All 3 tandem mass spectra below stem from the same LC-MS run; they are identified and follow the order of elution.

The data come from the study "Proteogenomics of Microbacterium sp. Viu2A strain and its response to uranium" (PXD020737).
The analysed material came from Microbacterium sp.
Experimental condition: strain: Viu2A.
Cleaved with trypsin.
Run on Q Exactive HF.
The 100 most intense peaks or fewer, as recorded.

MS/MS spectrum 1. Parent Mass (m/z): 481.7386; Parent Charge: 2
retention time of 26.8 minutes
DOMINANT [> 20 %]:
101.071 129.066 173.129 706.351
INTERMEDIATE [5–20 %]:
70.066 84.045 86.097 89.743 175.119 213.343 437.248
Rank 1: GAQPGDYVR 99%
Assigned peaks: 70.07 P immonium, 84.05 Q-NH3 immonium, 101.07 a2, 129.07 b2, 175.12 y1, 437.25 y3, 706.35 y6

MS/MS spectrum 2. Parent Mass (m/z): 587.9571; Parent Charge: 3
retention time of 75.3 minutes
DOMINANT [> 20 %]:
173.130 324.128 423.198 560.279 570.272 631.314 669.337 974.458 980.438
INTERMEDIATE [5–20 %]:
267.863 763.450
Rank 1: GHEVFVIDSFANSSPR 90%
Assigned peaks: 324.13 b3, 423.20 b4, 560.28 y5, 570.27 b5, 631.31 y6, 669.34 b6, 980.44 y9

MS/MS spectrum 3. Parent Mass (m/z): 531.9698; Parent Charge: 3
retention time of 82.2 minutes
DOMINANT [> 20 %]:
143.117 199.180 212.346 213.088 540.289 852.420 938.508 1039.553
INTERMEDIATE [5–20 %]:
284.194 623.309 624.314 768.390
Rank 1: LLGLSATGLVEVHER 90%
Assigned peaks: 199.18 a2, 284.19 b3, 540.29 y4, 768.39 y6, 938.51 y8, 1039.55 y9